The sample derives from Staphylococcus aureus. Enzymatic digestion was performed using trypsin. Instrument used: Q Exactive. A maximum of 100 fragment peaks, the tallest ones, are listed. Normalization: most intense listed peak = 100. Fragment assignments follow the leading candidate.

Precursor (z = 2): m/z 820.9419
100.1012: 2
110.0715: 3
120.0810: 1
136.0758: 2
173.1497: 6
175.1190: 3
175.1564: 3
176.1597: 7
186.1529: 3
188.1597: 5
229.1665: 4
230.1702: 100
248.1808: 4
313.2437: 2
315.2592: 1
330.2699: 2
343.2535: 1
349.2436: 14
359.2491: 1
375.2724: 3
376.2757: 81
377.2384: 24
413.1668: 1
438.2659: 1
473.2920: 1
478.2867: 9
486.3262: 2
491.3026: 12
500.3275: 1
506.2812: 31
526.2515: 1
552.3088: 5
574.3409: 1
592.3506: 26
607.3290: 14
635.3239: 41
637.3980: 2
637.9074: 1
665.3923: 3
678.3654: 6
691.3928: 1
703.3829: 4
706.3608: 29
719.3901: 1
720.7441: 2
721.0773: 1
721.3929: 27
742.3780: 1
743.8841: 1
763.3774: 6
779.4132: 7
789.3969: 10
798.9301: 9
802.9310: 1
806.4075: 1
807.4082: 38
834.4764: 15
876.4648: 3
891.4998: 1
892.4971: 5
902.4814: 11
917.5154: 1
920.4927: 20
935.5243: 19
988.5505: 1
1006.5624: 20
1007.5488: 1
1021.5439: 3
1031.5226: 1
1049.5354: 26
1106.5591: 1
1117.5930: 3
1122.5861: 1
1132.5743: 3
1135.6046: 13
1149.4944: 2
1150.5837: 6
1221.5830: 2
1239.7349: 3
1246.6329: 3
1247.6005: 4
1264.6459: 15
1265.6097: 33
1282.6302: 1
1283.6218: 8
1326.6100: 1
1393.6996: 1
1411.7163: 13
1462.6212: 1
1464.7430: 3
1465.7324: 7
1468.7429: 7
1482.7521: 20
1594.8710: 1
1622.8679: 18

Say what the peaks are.
y1 +K(tmt) at 376.2757, y2 +D at 491.3026, y3 +T at 592.3506, y4 +E at 721.3929, y5 +I at 834.4764, y6 +T at 935.5243, y7 +A at 1006.5624, y8 +E at 1135.6046, y9 +E at 1264.6459, b1 +(tmt)-F at 377.2384, b2 +E at 506.2812, b3 +E at 635.3239, b4 +A at 706.3608, b5 +T at 807.4082, b6 +I at 920.4927, b7 +E at 1049.5354, b8 +T at 1150.5837, b9 +D at 1265.6097, y1-NH3 at 359.2491, y2-H2O at 473.2920, y3-H2O at 574.3409, y4-H2O at 703.3829, y6-H2O at 917.5154, y7-H2O at 988.5505, y8-H2O at 1117.5930, y9-H2O at 1246.6329, b5-H2O at 789.3969, b6-H2O at 902.4814, b7-H2O at 1031.5226, b8-H2O at 1132.5743, b9-H2O at 1247.6005, a1 at 349.2436, a2 at 478.2867, a3 at 607.3290, a4 at 678.3654, a5 at 779.4132, a6 at 892.4971, a7 at 1021.5439, a8 at 1122.5861, imm. F at 120.0810, cleaved tag at 230.1702

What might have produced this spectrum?
(tmt)-FEEATIETDK(tmt) - 99%

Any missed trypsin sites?
Missed sites: 0.

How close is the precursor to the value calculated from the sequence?
The calculated value is m/z 820.9428, and the resulting error is -1.1 ppm.

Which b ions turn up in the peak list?
b1, b2, b3, b4, b5, b6, b7, b8 and b9.